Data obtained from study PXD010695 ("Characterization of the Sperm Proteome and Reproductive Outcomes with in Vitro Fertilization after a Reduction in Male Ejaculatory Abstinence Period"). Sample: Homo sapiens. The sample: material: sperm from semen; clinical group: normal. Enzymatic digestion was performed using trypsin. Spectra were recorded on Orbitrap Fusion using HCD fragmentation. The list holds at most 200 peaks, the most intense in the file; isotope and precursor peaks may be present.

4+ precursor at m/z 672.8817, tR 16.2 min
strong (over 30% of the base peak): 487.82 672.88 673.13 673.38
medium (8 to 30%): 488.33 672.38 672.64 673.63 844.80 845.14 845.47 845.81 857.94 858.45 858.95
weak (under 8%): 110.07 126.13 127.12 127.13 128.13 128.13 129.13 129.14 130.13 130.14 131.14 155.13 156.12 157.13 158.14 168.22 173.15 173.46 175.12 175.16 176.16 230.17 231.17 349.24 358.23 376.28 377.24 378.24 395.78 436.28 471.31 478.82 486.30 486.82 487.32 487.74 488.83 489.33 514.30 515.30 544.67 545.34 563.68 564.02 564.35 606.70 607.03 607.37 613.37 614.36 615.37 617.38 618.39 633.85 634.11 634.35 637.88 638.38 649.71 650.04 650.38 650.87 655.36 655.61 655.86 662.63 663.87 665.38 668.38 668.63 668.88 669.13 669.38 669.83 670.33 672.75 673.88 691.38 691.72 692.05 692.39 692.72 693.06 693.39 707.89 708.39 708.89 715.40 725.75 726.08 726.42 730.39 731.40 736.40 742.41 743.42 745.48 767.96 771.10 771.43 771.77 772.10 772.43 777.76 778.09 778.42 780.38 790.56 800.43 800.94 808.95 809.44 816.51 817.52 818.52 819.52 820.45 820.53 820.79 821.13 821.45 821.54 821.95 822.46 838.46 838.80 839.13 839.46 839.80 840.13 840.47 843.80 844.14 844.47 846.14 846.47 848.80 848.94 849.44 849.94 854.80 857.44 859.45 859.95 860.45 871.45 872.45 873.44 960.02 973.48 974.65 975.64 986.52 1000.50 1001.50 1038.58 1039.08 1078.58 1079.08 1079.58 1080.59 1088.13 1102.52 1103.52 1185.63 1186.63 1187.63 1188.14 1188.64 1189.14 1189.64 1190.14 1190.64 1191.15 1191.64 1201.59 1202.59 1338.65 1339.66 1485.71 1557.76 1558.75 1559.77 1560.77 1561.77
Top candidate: [TMT6plex]-FHVEEEGK[TMT6plex]GQDPSGK[TMT6plex]K[TMT6plex] 99%
Chemical formula: C108[13C]16H198N26[15N]4O35 | Matched intensity: 75% | Protein match: Phosphoglycerate kinase 2 (PGK2, P07205) | Species: Homo sapiens | Observed mass: 2687.498 Da
Ion assignments: [(110.07, "Imm-H"), (126.13, "tag reporter"), (127.12, "tag reporter"), (127.13, "tag reporter"), (128.13, "tag reporter"), (128.13, "tag reporter"), (129.13, "tag reporter"), (129.14, "tag reporter"), (130.13, "tag reporter"), (130.14, "tag reporter"), (131.14, "tag reporter"), (230.17, "intact tag"), (231.17, "intact tag isotope"), (349.24, "a1"), (376.28, "y1"), (377.24, "b1"), (378.24, "b1 isotope"), (395.78, "y3(2+)"), (478.82, "y5-18(2+)"), (486.30, "a2"), (487.82, "y5(2+)"), (488.33, "y5(2+) isotope"), (488.83, "y5(2+) 2nd isotope"), (489.33, "y5(2+) 3rd isotope"), (514.30, "b2"), (515.30, "b2 isotope"), (544.67, "y9(3+)"), (545.34, "y6(2+)"), (563.68, "y10(3+)"), (564.02, "y10(3+) isotope"), (564.35, "y10(3+) 2nd isotope"), (606.70, "y11(3+)"), (607.03, "y11(3+) isotope"), (607.37, "y11(3+) 2nd isotope"), (613.37, "b3"), (637.88, "y8(2+)"), (638.38, "y8(2+) isotope"), (649.71, "y12(3+)"), (650.04, "y12(3+) isotope"), (650.38, "y12(3+) 2nd isotope"), (668.38, "precursor-18(4+)"), (668.63, "precursor-17(4+)"), (668.88, "precursor-17(4+) isotope"), (669.13, "precursor-17(4+) 2nd isotope"), (669.38, "precursor-17(4+) 3rd isotope"), (672.88, "precursor(4+)"), (673.13, "precursor(4+) isotope"), (673.38, "precursor(4+) 2nd isotope"), (673.63, "precursor(4+) 3rd isotope"), (707.89, "b8(2+)"), (708.39, "b8(2+) isotope"), (708.89, "b8(2+) 2nd isotope"), (725.75, "y14(3+)"), (726.08, "y14(3+) isotope"), (726.42, "y14(3+) 2nd isotope"), (736.40, "b9(2+)"), (742.41, "b4"), (743.42, "b4 isotope"), (771.43, "y15(3+)"), (771.77, "y15(3+) isotope"), (772.10, "y15(3+) 2nd isotope"), (772.43, "y15(3+) 3rd isotope"), (790.56, "y3"), (800.43, "b10(2+)"), (800.94, "b10(2+) isotope"), (816.51, "y9(2+)"), (848.94, "b11-18(2+)"), (849.44, "b11-18(2+) isotope"), (849.94, "b11-18(2+) 2nd isotope"), (857.94, "b11(2+)"), (858.45, "b11(2+) isotope"), (858.95, "b11(2+) 2nd isotope"), (859.45, "b11(2+) 3rd isotope"), (871.45, "b5"), (872.45, "b5 isotope"), (974.65, "y5"), (975.64, "y5 isotope"), (1000.50, "b6"), (1001.50, "b6 isotope"), (1038.58, "y13(2+)"), (1039.08, "y13(2+) isotope"), (1088.13, "y14(2+)")]